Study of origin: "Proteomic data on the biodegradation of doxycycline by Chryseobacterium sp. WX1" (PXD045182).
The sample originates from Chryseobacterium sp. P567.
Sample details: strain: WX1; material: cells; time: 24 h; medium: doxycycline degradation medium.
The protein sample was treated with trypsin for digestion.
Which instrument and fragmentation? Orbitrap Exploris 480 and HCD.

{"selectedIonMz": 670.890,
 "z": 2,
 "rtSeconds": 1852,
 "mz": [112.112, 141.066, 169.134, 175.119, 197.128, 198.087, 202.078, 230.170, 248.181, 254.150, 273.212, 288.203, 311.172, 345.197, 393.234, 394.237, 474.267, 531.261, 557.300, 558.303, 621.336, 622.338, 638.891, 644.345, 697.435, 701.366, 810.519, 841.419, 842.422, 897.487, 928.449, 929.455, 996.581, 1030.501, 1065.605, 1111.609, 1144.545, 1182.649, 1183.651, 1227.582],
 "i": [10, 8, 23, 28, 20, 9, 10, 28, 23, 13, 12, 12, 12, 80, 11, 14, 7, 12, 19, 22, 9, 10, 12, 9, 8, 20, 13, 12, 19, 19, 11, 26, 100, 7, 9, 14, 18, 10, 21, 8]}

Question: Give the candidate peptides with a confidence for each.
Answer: [TMT6plex]-N[Deamidated]GEIGPVVLGR - 99%

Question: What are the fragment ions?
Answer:
y10 996.581
b1 345.197
cleaved tag 230.170
y1 175.119
b5 701.366
b7 897.487
y8 810.519
GPV internal 254.150
b3 531.261
b4 644.345
y7 697.435